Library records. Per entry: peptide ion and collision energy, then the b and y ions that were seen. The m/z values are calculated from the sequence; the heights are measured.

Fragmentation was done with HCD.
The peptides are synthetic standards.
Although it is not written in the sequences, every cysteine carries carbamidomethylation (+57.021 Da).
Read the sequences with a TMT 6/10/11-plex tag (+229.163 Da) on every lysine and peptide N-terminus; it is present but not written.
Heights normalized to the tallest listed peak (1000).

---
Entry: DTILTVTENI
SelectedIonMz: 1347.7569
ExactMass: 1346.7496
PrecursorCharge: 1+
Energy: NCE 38
x: [345.20, 446.24, 559.33, 672.41, 773.46, 872.53, 973.58, 1102.62]
intensity: [410, 1000, 980, 780, 540, 100, 70, 30]
ann: ["b1", "b2", "b3", "b4", "b5", "b6", "b7", "b8"]

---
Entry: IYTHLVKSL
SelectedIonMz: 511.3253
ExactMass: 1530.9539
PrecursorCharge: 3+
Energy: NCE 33
x: [110.07, 219.13, 343.25, 372.72, 394.78, 429.26, 463.31, 478.79, 506.32, 513.83, 576.39, 595.36, 607.37, 675.46, 744.42, 788.54, 857.51]
intensity: [420, 20, 40, 1000, 20, 420, 80, 100, 110, 10, 530, 20, 490, 610, 220, 240, 10]
ann: ["immonium H", "y2", "b1", "b4^2", "y5^2", "b5^2", "y6^2", "b6^2", "b2", "y7^2", "y3", "y8^2", "b3", "y4", "b4", "y5", "b5"]

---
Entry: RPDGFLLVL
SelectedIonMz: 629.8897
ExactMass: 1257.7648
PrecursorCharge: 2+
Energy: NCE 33
x: [132.10, 231.17, 328.19, 344.25, 386.27, 401.72, 458.27, 514.81, 564.34, 598.35, 802.44, 915.52, 1028.61, 1127.68]
intensity: [20, 120, 10, 20, 20, 40, 330, 1000, 720, 70, 20, 90, 160, 10]
ann: ["y1", "y2", "b4^2", "y3", "b1", "b5^2", "b6^2", "b7^2", "b8^2", "b3", "b5", "b6", "b7", "b8"]

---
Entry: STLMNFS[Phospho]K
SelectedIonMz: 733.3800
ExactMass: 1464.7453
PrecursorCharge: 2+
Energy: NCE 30
x: [317.20, 376.28, 418.25, 531.33, 543.27, 662.37, 776.42, 923.49, 935.43]
intensity: [330, 1000, 350, 420, 110, 690, 330, 130, 70]
ann: ["b1", "y1", "b2", "b3", "y2", "b4", "b5", "b6", "y5"]

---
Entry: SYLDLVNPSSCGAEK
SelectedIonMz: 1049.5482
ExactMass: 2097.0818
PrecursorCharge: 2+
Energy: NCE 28
x: [317.20, 376.28, 480.27, 505.32, 532.77, 576.36, 589.79, 593.35, 633.38, 708.38, 793.41, 821.46, 880.44, 920.53, 967.47, 1034.57, 1064.52, 1178.57, 1218.66, 1277.64, 1305.69, 1390.72, 1505.75, 1593.78, 1618.83, 1722.82]
intensity: [130, 350, 200, 130, 20, 50, 20, 240, 150, 1000, 110, 450, 120, 660, 80, 690, 870, 480, 30, 130, 20, 180, 60, 20, 10, 10]
ann: ["b1", "y1", "b2", "y2", "y8^2", "y3", "y9^2", "b3", "y4", "b4", "y5", "b5", "y6", "b6", "y7", "b7", "y8", "y9", "b9", "y10", "b10", "y11", "y12", "b13", "y13", "b14"]

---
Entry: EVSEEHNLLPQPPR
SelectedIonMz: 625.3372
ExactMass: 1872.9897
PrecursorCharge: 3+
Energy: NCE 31
x: [175.12, 272.17, 297.67, 369.22, 470.73, 497.28, 527.75, 536.31, 584.30, 594.34, 600.83, 640.84, 674.36, 707.42, 803.40, 820.50, 850.45, 934.55, 940.46]
intensity: [130, 20, 30, 80, 430, 20, 1000, 80, 730, 880, 30, 210, 160, 270, 320, 200, 60, 270, 30]
ann: ["y1", "y2", "y5^2", "y3", "b6^2", "y4", "b7^2", "y9^2", "b8^2", "y5", "y10^2", "b9^2", "b4", "y6", "b5", "y7", "b13^2", "y8", "b6"]

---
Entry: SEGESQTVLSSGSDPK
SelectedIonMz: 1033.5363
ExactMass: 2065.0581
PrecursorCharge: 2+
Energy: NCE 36
x: [317.20, 376.28, 446.24, 473.33, 503.27, 632.31, 719.34, 732.41, 847.40, 906.47, 948.45, 1047.52, 1118.63, 1160.60, 1247.63, 1593.74]
intensity: [20, 80, 60, 1000, 20, 70, 20, 30, 80, 50, 90, 100, 20, 90, 20, 290]
ann: ["b1", "y1", "b2", "y2", "b3", "b4", "b5", "y5", "b6", "y7", "b7", "b8", "y9", "b9", "b10", "b14"]

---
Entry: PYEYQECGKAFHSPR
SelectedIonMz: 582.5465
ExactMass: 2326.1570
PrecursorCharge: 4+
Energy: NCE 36
x: [175.12, 248.63, 272.17, 322.17, 359.20, 376.89, 430.23, 490.29, 496.26, 536.32, 564.83, 619.33, 643.33, 644.84, 709.36, 714.37, 773.39, 782.39, 807.41, 842.92, 854.92, 910.45, 1039.49]
intensity: [130, 40, 80, 20, 110, 10, 50, 290, 150, 50, 340, 1000, 80, 510, 560, 100, 180, 320, 30, 30, 50, 110, 60]
ann: ["y1", "y4^2", "y2", "y5^2", "y3", "y8^3", "y9^3", "b2", "y4", "y7^2", "y8^2", "b3", "y5", "y9^2", "y10^2", "y6", "y11^2", "b4", "b9^2", "b10^2", "y12^2", "b5", "b6"]